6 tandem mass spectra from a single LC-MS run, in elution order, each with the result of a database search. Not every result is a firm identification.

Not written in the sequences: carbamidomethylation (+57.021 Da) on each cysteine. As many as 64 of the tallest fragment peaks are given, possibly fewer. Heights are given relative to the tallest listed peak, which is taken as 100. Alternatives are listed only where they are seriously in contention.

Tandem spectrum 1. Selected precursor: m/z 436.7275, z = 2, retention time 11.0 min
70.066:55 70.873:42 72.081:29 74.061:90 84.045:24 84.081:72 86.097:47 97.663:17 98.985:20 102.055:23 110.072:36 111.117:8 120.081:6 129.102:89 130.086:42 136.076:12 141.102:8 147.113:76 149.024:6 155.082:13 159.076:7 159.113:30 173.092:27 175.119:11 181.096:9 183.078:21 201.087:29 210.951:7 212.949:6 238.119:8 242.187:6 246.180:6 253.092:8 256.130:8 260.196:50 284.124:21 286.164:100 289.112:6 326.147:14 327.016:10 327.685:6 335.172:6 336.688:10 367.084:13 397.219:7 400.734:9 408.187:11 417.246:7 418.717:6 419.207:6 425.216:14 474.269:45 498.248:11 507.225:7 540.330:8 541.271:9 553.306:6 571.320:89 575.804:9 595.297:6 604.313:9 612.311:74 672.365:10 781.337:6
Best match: EATPGGNVK (95%)
PTMs: none
Chemical formula: C36H61N11O14
Assigned peaks: 286.164 [y6++], 74.061 [immonium T], 571.320 [y6], 129.102 [y1-H2O], 147.113 [y1], 84.081 [immonium K-NH3], 70.066 [immonium P], 474.269 [y5], 130.086 [y1-NH3], 201.087 [b2], 72.081 [immonium V], 173.092 [a2], 84.045 [immonium E-H2O], 102.055 [a1], 183.078 [b2-H2O], 284.124 [b3-H2O], 425.216 [int(PGGNV)], 326.147 [int(PGGN)], 155.082 [int(PG)], 336.688 [y7++], 672.365 [y7], 256.130 [int(TPG)], 238.119 [int(TPG-H2O)], 417.246 [y4], 327.685 [y7-H2O++], 246.180 [y2]

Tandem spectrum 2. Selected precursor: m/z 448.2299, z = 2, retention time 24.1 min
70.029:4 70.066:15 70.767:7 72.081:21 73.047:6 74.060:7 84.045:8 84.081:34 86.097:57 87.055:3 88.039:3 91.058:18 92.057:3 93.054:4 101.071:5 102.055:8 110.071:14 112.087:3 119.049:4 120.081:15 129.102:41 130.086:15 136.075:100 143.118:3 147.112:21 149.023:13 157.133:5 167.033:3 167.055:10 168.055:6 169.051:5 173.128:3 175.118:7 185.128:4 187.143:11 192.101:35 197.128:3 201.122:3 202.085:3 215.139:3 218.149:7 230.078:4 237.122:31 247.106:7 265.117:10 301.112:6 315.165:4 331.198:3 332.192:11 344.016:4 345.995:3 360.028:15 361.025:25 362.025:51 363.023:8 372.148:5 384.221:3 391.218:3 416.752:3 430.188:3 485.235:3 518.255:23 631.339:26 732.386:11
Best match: YTIADNAK (90%)
PTMs: none
Chemical formula: C39H62N10O14
Assigned peaks: 136.075 [immonium Y], 86.097 [immonium L/I], 129.102 [y1-H2O], 84.081 [immonium K-NH3], 237.122 [a2], 631.339 [y6], 518.255 [y5], 147.112 [y1], 130.086 [y1-NH3], 332.192 [y3], 187.143 [int(TI-CO)], 732.386 [y7], 265.117 [b2], 247.106 [b2-H2O], 74.060 [immonium T], 218.149 [y2], 301.112 [int(ADN)], 157.133 [int(IA-CO)], 372.148 [int(ADNA)], 315.165 [y3-NH3], 185.128 [int(IA)], 230.078 [int(DN)], 430.188 [y4-NH3], 201.122 [y2-NH3], 88.039 [immonium D], 87.055 [immonium N], 215.139 [int(TI)], 197.128 [int(TI-H2O)]

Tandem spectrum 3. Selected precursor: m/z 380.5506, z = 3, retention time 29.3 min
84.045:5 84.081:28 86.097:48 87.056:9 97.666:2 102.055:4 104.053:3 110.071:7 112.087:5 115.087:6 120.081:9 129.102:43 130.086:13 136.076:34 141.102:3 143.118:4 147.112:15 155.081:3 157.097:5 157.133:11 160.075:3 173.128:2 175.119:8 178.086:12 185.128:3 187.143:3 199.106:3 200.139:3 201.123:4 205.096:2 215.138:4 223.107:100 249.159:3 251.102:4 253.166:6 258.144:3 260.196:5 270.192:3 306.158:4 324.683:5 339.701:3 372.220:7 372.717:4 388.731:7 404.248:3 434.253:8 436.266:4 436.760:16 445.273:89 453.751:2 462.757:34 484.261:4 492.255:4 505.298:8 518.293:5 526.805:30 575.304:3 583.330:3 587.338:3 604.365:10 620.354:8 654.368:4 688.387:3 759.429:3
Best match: SYLRSVMRK (95%)
PTMs: none
Chemical formula: C49H86N16O13S
Assigned peaks: 223.107 [a2], 445.273 [y7++], 86.097 [immonium L/I], 129.102 [y1-H2O], 136.076 [immonium Y], 526.805 [y8++], 84.081 [immonium K-NH3], 436.760 [y7-NH3++], 147.112 [y1], 130.086 [y1-NH3], 434.253 [y3], 620.354 [y5], 388.731 [y6++], 518.293 [y8-NH3++], 112.087 [immonium R-NH3], 436.266 [y7-H2O++], 251.102 [b2], 759.429 [y6-NH3], 104.053 [immonium M], 270.192 [int(LR)]

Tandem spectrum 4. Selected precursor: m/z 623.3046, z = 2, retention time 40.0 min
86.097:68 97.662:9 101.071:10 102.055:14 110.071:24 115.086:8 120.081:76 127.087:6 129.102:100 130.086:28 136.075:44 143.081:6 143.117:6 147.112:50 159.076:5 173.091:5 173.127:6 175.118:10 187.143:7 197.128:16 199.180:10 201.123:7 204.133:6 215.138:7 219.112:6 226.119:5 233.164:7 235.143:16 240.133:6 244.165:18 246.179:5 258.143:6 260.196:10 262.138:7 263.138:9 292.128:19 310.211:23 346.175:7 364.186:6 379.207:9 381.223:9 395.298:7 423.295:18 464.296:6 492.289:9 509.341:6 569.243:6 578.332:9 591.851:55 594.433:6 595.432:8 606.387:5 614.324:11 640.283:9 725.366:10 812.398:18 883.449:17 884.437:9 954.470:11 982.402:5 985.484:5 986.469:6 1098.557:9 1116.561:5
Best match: SGFAASACIHPK (90%)
PTMs: only the fixed ones
Chemical formula: C54H84N16O16S
Assigned peaks: 129.102 [y1-H2O], 120.081 [immonium F], 86.097 [immonium L/I], 147.112 [y1], 130.086 [y1-NH3], 110.071 [immonium H], 292.128 [b3], 812.398 [y7], 244.165 [y2], 883.449 [y8], 954.470 [y9], 725.366 [y6], 381.223 [y3]

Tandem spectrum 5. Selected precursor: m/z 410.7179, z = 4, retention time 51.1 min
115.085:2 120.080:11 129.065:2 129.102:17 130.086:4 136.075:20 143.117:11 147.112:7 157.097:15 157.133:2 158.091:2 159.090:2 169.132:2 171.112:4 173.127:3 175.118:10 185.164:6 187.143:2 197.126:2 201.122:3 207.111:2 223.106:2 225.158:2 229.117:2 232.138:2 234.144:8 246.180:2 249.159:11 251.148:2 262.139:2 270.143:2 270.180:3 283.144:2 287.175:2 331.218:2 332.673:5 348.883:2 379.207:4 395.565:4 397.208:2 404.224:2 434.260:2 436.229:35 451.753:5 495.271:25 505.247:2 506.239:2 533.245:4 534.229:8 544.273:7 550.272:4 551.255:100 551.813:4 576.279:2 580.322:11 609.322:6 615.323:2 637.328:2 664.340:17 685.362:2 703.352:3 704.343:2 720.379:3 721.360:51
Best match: none found

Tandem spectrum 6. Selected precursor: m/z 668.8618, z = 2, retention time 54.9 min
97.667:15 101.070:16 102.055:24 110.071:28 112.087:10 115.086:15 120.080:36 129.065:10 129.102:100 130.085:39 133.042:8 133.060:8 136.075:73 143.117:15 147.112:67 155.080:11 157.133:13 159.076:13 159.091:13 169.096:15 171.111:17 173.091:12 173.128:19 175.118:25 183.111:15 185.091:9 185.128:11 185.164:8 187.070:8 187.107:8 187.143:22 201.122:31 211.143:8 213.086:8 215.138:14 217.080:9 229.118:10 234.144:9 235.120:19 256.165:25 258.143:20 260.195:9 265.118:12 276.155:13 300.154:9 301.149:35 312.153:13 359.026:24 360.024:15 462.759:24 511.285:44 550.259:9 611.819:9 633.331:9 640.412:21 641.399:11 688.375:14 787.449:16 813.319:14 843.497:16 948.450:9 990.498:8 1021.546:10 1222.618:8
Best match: VTDPHVAEVLEK (95%)
PTMs: none
Chemical formula: C59H97N15O20
Assigned peaks: 129.102 [y1-H2O], 147.112 [y1], 511.285 [y9++], 130.085 [y1-NH3], 201.122 [b2], 110.071 [immonium H], 462.759 [y8++], 102.055 [immonium E], 258.143 [y2-H2O], 173.128 [a2], 787.449 [y7], 183.111 [b2-H2O], 276.155 [y2], 300.154 [int(VAE)], 633.331 [int(PHVAEV)], 550.259 [b5]

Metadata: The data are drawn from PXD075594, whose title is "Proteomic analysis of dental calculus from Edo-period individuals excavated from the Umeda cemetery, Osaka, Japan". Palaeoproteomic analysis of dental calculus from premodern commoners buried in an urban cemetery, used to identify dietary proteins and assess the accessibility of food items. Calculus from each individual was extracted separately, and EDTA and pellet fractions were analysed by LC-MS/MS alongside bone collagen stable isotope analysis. Calculus (<10 mg) decalcified with EDTA (Tryps-IN protocol); EDTA supernatant and washed pellet fractions digested with trypsin and Lys-C, C18 StageTip cleanup; LC-MS/MS on Orbitrap Q Exactive Plus. Experimental condition: organism: Homo sapiens; material: dental calculus (archaeological). Protein cleavage by trypsin. The measurements used Q Exactive Plus as the mass spectrometer and HCD for fragmentation.